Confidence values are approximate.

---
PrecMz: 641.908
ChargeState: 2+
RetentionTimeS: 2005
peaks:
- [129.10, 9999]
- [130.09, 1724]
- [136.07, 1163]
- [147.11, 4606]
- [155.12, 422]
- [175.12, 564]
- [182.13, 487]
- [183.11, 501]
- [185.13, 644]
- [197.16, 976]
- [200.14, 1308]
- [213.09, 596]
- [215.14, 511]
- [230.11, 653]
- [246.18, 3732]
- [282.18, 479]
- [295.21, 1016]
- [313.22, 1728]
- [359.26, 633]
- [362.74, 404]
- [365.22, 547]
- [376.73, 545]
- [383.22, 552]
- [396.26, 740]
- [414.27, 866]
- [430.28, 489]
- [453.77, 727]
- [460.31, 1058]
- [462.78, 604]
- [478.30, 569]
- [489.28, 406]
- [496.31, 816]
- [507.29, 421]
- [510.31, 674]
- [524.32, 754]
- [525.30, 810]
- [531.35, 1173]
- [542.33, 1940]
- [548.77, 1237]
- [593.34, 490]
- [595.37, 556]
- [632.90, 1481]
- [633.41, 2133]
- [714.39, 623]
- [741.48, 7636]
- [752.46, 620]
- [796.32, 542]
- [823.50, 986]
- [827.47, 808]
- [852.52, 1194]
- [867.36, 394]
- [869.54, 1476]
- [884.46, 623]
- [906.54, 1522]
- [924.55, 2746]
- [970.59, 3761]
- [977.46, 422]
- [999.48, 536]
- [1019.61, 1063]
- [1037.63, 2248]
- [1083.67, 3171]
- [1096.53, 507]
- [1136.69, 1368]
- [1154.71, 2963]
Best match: KALTQPIATIVK
Reliability: confident
Calculated mass: 1281.8020 Da
Intensity explained: 84%
Backbone bonds with an ion: 10 of 11
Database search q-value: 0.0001
Measured neutral mass: 1281.801 Da
Stretches of unproven order: P6-I7
Assigned peaks: [(129.10, "y1-18"), (130.09, "y1-17"), (147.11, "y1"), (182.13, "b2-18"), (183.11, "b2-17"), (185.13, "int AL"), (200.14, "b2"), (215.14, "int LT"), (230.11, "int TQ"), (246.18, "y2"), (282.18, "int PIA"), (295.21, "b3-18"), (313.22, "b3"), (359.26, "y3"), (376.73, "b7^2"), (383.22, "int PIAT"), (396.26, "b4-18"), (414.27, "b4"), (453.77, "b9-18^2"), (460.31, "y4"), (462.78, "b9^2"), (496.31, "int PIATI"), (510.31, "b10-18^2"), (524.32, "b5-18"), (525.30, "b5-17"), (531.35, "y5"), (542.33, "b5"), (595.37, "int PIATIV"), (632.90, "p-18^2"), (633.41, "p-18^2 isotope"), (741.48, "y7"), (752.46, "b7"), (823.50, "b8"), (852.52, "y8-17"), (869.54, "y8"), (906.54, "b9-18"), (924.55, "b9"), (970.59, "y9"), (1037.63, "b10"), (1083.67, "y10"), (1136.69, "b11"), (1154.71, "y11")]

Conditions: The sample was prepared from Caenorhabditis elegans. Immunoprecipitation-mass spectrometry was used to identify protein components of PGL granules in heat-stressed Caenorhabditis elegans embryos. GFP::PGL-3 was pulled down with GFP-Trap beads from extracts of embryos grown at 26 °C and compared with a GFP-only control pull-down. Conditions of this sample: material: embryos; treatment: heat stress (26 °C); extract: GFP-Trap immunoprecipitation. The sample was digested using trypsin. Fragmentation: HCD; instrument: Orbitrap Exploris 480.